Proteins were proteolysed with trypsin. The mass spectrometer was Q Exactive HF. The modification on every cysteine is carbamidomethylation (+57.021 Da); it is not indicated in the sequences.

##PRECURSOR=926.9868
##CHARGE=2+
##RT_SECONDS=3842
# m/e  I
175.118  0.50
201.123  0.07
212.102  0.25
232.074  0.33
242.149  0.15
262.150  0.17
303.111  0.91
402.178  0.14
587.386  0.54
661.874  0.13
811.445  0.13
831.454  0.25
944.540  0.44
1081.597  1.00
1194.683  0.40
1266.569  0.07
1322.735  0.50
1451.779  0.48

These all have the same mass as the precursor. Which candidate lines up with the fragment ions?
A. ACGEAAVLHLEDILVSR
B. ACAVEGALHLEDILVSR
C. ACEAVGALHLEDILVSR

Answer: B

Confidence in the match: secure
Fragment matches:
- y9, 1081.60
- b3, 303.11
- y5, 587.39
- y12, 1322.74
- y1, 175.12
- y13, 1451.78
- y8, 944.54
- y10, 1194.68
- b2, 232.07
- y7, 831.45
- y2, 262.15
- internal-GAL, 242.15
- b4, 402.18
- y12++, 661.87
- y15++, 811.45
- b12, 1266.57